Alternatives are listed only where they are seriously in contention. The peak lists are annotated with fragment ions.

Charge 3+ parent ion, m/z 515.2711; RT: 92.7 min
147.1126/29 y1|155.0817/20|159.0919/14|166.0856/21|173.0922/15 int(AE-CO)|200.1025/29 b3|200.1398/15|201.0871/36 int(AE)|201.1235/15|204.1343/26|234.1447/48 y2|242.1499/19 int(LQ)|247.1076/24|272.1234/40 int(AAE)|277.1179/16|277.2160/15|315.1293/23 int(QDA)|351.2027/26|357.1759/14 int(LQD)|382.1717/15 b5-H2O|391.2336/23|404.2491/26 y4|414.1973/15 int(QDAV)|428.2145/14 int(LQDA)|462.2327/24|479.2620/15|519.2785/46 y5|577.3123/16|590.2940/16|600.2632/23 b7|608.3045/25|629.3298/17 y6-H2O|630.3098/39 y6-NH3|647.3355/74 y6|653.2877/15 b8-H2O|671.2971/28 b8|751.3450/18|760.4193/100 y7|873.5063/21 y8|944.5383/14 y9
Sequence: GAAAEAEAILQDAVSK - 99%
Modifications: none; Elemental formula: C65H110N18O25; Calculated monoisotopic mass: 1542.7890 Da; Share of listed intensity explained: 68%; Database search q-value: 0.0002

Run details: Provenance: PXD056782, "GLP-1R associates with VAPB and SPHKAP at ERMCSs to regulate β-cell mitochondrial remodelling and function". Sample species: Rattus norvegicus. Cleavage enzyme: trypsin. Precursors were fragmented using HCD; instrument: Q Exactive.